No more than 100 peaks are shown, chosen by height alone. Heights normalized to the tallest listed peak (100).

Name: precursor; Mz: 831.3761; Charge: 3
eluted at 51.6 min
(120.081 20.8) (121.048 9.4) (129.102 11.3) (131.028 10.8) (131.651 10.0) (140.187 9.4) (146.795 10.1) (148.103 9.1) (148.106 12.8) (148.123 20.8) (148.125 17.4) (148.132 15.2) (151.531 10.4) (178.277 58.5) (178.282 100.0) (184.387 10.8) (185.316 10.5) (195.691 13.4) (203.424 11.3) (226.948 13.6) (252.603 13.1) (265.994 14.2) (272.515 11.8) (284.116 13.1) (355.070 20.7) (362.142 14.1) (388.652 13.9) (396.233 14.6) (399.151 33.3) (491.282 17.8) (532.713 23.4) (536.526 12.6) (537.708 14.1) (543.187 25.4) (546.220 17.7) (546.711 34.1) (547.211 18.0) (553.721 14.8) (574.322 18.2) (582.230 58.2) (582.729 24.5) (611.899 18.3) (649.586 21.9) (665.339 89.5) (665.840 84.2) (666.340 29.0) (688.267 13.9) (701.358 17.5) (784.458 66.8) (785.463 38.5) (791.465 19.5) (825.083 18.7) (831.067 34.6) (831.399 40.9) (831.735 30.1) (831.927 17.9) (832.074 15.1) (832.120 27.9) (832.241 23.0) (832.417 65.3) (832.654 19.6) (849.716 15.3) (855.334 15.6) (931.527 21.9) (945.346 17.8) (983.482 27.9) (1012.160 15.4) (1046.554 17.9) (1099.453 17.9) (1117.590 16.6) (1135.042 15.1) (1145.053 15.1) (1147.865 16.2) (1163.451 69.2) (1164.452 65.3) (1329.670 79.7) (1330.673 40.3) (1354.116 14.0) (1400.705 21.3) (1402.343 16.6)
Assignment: HEEM(+15.99)PTM(+15.99)GFAPDADFPIINAEK (prob. 90%)
Modified residues: oxidation on M4 and oxidation on M7; Calculated mass: 2491.1036 Da; Residues the ladder does not order: H1-M4, P5-G8, P11-D12, P16-I17, I18-K22
Peak identities: {"665.34": "y12++", "665.84": "y12++ isotope", "1329.67": "y12", "1163.45": "b10", "784.46": "y7", "1164.45": "b10 isotope", "582.23": "b10++", "1330.67": "y12 isotope", "785.46": "y7 isotope", "546.71": "b9++", "399.15": "internal-PDAD", "666.34": "y12++ 2nd isotope", "543.19": "b4", "582.73": "b10++ isotope", "931.53": "y8", "1400.71": "y13", "120.08": "imm F", "574.32": "y5", "547.21": "b9++ isotope", "1099.45": "b10-CH4SO", "1046.55": "y9", "945.35": "b8", "546.22": "internal-PDADF", "1117.59": "y10", "362.14": "b6-H2O++", "537.71": "b9-H2O++", "688.27": "b12++", "129.10": "y1-H2O"}

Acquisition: This one is from Bacillus subtilis subsp. subtilis str. 168. Experimental condition: strain: 168; material: cells, soluble proteome; treatment: in-cell crosslinking with DSSO; extract: crosslinked peptides enriched by cation exchange and size exclusion chromatography. Digest: trypsin. Spectra were acquired on Orbitrap Fusion Lumos.